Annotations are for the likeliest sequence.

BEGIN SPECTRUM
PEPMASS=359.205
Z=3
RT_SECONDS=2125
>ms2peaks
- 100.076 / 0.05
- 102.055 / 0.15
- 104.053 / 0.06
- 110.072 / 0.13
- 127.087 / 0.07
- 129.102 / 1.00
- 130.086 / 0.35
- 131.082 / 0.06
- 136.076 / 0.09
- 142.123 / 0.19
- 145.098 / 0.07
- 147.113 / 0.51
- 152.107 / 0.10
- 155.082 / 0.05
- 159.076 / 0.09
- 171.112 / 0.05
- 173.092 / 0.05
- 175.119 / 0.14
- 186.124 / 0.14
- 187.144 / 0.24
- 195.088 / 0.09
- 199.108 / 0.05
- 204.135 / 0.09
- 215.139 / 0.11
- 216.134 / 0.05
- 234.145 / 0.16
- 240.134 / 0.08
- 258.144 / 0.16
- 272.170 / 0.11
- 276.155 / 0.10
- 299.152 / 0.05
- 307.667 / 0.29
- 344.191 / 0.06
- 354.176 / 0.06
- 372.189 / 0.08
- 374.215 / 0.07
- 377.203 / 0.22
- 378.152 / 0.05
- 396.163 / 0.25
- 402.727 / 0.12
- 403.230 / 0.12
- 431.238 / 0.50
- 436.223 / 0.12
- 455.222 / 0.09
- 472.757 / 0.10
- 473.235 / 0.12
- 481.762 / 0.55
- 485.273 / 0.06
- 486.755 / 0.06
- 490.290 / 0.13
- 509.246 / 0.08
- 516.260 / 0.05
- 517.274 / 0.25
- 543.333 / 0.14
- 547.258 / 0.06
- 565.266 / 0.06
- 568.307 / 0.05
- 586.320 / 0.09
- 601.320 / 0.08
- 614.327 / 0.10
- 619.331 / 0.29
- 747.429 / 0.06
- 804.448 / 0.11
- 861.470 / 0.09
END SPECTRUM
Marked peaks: 147.113 = y1, 276.155 = y2, 377.203 = y3, 490.290 = y4, 619.331 = y5, 747.429 = y6, 374.215 = y6(2+), 804.448 = y7, 402.727 = y7(2+), 861.470 = y8, 431.238 = y8(2+), 481.762 = y9(2+), 215.139 = b2, 586.320 = b6, 129.102 = y1-H2O, 130.086 = y1-NH3, 258.144 = y2-H2O, 601.320 = y5-H2O, 472.757 = y9-H2O(2+), 568.307 = b6-H2O, 187.144 = a2, 131.082 = TG-CO internal, 159.076 = TG internal, 186.124 = GK internal, 344.191 = TGGK internal, 372.189 = GGKE internal, 102.055 = imm E
Proposed sequence: LTGGKEITEK
Chance of being right: 0.99
Modified residues: none | Formula: C46H82N12O17 | Species: Homo sapiens | Measured neutral mass: 1074.593 Da | Residues whose order the peaks leave open: none

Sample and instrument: In terms of species, the sample is from Homo sapiens. The sample: strain: HCC1937; material: cells; extract: HLA class I bound peptides (immunoprecipitation); method: Q Exactive. Fragmentation by HCD.